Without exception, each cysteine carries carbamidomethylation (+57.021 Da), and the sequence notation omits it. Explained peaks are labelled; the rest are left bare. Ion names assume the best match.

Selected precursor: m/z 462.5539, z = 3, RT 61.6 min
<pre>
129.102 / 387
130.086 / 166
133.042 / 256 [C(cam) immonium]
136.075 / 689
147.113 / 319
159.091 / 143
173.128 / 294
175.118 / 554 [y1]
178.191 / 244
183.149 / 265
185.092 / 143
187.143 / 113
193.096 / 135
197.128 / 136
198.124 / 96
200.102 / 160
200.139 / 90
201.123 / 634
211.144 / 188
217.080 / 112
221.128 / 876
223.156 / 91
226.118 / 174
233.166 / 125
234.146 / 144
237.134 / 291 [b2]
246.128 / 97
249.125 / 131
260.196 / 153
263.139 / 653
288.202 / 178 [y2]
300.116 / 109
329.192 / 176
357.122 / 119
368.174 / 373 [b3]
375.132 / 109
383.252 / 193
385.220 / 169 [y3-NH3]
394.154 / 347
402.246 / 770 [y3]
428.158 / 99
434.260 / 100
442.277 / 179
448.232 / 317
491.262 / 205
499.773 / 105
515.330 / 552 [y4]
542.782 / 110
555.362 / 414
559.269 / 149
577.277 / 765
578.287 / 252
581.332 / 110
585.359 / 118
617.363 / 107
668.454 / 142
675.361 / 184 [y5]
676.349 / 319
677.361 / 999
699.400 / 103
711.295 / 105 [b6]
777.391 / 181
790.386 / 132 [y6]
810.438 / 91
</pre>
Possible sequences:
  VHMPMDCINIR - 0.99
Modifications: only the fixed ones
Chemical formula: C57H96N18O16S3
Bond coverage: 8 of 10

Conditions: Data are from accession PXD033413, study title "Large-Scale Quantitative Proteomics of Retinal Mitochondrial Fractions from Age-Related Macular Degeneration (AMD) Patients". Sample source (organism): Homo sapiens. Experimental condition: material: retinal pigment epithelium, organelle-enriched fraction; clinical group: no AMD (Minnesota Grading System stage 1). Enzyme used for proteolysis: trypsin. The peptides were measured on Orbitrap Fusion Lumos.